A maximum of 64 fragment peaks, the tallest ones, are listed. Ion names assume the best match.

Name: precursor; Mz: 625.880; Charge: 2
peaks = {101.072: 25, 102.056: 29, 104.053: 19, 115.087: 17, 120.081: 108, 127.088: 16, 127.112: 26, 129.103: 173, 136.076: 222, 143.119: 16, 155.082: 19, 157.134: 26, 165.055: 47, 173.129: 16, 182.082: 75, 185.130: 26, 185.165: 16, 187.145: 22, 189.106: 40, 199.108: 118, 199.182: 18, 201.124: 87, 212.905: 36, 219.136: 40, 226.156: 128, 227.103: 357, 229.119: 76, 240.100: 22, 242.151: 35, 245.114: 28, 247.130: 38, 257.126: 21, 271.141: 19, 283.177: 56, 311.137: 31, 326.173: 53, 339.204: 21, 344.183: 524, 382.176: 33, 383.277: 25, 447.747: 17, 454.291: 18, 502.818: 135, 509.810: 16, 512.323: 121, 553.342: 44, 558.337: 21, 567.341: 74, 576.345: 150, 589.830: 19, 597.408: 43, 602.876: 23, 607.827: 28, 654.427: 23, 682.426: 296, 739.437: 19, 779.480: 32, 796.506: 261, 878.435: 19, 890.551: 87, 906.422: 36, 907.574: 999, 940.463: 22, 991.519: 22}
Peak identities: {"imm(E)": 102.056, "int. GP-CO": 127.088, "int. GP": 155.082, "int. PE-CO": 199.108, "int. PK": 226.156, "int. PE": 227.103, "y2-H2O": 229.119, "y2": 247.130, "int. GPK": 283.177, "y3-H2O": 326.173, "y3": 344.183, "b3": 383.277, "b8 2+": 454.291, "b9 2+": 502.818, "b4": 512.323, "b10-H2O 2+": 558.337, "b10 2+": 567.341, "b6": 682.426, "y7": 739.437, "b7": 779.480, "b8-NH3": 890.551, "b8": 907.574}
Likeliest peptide: RLLELGPKPEV - near certain
Mods: none; Calculated monoisotopic mass: 1249.7394 Da; Organism: Homo sapiens; Observed mass: 1249.745 Da; Order not shown by the fragments: R1-L3, L5-G6

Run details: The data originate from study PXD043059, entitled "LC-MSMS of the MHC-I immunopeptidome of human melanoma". The specimen is from Homo sapiens. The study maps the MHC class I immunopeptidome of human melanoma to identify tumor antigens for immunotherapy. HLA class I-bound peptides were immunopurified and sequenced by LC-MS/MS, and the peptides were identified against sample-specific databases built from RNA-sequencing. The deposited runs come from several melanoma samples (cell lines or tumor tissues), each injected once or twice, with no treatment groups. Sample details: extract: MHC class I immunoprecipitated peptides. Peptides analyzed as is, no protease digest. MS/MS acquired on orbitrap.